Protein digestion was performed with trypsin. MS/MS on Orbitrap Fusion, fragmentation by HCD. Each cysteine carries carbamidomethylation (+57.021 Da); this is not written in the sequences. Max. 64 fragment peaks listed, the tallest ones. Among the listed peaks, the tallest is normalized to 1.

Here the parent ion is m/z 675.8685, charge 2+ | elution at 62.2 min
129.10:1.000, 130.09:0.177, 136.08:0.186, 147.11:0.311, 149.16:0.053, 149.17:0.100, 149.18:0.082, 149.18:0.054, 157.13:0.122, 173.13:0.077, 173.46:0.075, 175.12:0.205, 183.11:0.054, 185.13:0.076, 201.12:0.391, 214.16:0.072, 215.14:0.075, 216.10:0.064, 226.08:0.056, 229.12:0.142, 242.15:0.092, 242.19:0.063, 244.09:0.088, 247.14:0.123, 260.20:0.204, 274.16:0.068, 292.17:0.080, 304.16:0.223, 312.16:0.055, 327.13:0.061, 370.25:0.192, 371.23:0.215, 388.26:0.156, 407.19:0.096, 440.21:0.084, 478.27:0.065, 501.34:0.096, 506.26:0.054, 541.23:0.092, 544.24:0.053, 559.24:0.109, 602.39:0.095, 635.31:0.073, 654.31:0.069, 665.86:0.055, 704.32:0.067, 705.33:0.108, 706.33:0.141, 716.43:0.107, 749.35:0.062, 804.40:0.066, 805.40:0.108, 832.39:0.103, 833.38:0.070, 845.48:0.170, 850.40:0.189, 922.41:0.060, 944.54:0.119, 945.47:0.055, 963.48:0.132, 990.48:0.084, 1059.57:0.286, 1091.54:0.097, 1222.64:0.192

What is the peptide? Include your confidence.
KYDVENTIQIK [confident]

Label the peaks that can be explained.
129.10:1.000 y1-H2O, 130.09:0.177 y1-NH3, 136.08:0.186 immonium Y, 147.11:0.311 y1, 149.16:0.053 n/a, 149.17:0.100 n/a, 149.18:0.082 n/a, 149.18:0.054 n/a, 157.13:0.122 n/a, 173.13:0.077 n/a, 173.46:0.075 n/a, 175.12:0.205 n/a, 183.11:0.054 n/a, 185.13:0.076 n/a, 201.12:0.391 internal-VE-CO, 214.16:0.072 internal-IQ-CO, 215.14:0.075 internal-TI, 216.10:0.064 internal-NT, 226.08:0.056 internal-EN-H2O, 229.12:0.142 internal-VE, 242.15:0.092 internal-IQ, 242.19:0.063 y2-H2O, 244.09:0.088 internal-EN, 247.14:0.123 n/a, 260.20:0.204 y2, 274.16:0.068 b2-H2O, 292.17:0.080 b2, 304.16:0.223 n/a, 312.16:0.055 n/a, 327.13:0.061 n/a, 370.25:0.192 y3-H2O, 371.23:0.215 y3-NH3, 388.26:0.156 y3, 407.19:0.096 b3, 440.21:0.084 n/a, 478.27:0.065 a4, 501.34:0.096 y4, 506.26:0.054 b4, 541.23:0.092 n/a, 544.24:0.053 n/a, 559.24:0.109 n/a, 602.39:0.095 y5, 635.31:0.073 b5, 654.31:0.069 n/a, 665.86:0.055 n/a, 704.32:0.067 n/a, 705.33:0.108 n/a, 706.33:0.141 n/a, 716.43:0.107 y6, 749.35:0.062 b6, 804.40:0.066 n/a, 805.40:0.108 n/a, 832.39:0.103 b7-H2O, 833.38:0.070 n/a, 845.48:0.170 y7, 850.40:0.189 b7, 922.41:0.060 n/a, 944.54:0.119 y8, 945.47:0.055 b8-H2O, 963.48:0.132 b8, 990.48:0.084 n/a, 1059.57:0.286 y9, 1091.54:0.097 b9, 1222.64:0.192 y10